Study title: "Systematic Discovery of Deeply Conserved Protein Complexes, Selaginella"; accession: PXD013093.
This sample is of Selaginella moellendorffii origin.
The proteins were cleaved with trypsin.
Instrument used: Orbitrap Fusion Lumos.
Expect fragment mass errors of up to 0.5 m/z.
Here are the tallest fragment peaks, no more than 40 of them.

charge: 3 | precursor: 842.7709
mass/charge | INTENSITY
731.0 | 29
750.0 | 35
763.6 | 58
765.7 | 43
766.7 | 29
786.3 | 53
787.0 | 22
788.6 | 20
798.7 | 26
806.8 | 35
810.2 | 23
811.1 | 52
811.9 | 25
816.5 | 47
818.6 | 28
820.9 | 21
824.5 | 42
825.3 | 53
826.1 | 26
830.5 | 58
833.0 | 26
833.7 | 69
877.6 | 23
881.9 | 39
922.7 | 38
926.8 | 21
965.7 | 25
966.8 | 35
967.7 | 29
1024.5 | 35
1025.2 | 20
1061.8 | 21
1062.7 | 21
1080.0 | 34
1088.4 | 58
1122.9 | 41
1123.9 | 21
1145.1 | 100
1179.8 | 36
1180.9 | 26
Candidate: THLQDAVPLTLGHEFSGYATQLK (0.90)
PTMs: none; Elemental formula: C114H176N30O35; Theoretical neutral mass: 2525.2914 Da; Precursor error: -0.2 ppm; Share of listed intensity explained: 28%; Cleavages seen: 7 of 22; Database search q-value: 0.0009; Order taken from the database: T1-H2, A6-V7, L9-F15, S16-K23
Peak identities: [(1145.1, "y21 2+"), (1088.4, "y20 2+"), (830.5, "b15 2+"), (763.6, "y21 3+"), (881.9, "y16 2+"), (966.8, "y18 2+"), (1024.5, "y19 2+"), (833.0, "y15 2+")]